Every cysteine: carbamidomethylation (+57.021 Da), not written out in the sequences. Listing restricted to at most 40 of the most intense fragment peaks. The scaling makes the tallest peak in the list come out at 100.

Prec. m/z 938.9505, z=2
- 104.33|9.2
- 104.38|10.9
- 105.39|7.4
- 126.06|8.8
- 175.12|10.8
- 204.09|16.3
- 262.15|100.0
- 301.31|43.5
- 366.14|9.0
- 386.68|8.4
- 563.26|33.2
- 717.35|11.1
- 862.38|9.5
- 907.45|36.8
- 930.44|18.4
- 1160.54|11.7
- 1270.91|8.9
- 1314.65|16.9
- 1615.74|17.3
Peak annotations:
175.12  y1 +R
262.15  y2 +S
563.26  y4 +WD
862.38  y7 +PSD
1160.54  y10 +LNA
717.35  b7
1314.65  b13
1615.74  b15 +WD
930.44  prec-NH3(2+)
Proposed sequence: AIPVAQDLNAPSDWDSR with a sodium ion in place of a proton (+21.982 Da); the site is not settled [40%]

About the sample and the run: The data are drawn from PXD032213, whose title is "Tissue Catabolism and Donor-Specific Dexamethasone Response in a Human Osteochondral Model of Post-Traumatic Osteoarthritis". Sample species: Homo sapiens. The sample: material: explant culture medium; clinical group: normal (Collins grade 0-1); treatment: mechanical injury + TNF-alpha/IL-6/sIL-6R; dose: 60% strain impact; 25 ng/mL TNF-alpha + 50 ng/mL IL-6 + 250 ng/mL sIL-6R; time: pooled medium days 3-21; medium: low-glucose phenol red-free DMEM. The proteins underwent trypsin digestion. The fragmentation method was HCD, and the measurements were made on Q Exactive HF-X.